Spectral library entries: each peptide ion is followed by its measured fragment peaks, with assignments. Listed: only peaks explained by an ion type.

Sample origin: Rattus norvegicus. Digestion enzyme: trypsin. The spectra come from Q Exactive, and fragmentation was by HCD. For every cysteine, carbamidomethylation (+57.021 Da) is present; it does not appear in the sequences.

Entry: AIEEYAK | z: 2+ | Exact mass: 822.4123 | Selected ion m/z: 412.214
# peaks
147.113[999] [y1]
157.134[781] [a2]
185.129[321] [b2]
218.151[365] [y2]
381.215[330] [y3]
510.256[182] [y4]
639.299[479] [y5]
Confidence: 0.95

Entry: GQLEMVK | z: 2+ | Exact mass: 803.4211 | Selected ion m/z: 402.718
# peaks
147.113[999] [y1]
158.092[746] [a2]
169.061[568] [b2-NH3]
186.087[619] [b2]
246.181[379] [y2]
374.172[248] [int LEM]
377.222[365] [y3]
506.265[280] [y4]
619.350[781] [y5]
Confidence: 0.98

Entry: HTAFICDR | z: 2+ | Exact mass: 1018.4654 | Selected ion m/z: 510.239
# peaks
158.094[83] [y1-NH3]
175.119[999] [y1]
211.120[154] [a2]
221.102[127] [b2-H2O]
239.113[488] [b2]
546.234[103] [y4-NH3]
710.331[177] [y5]
781.363[771] [y6]
882.413[757] [y7]
Confidence: 0.98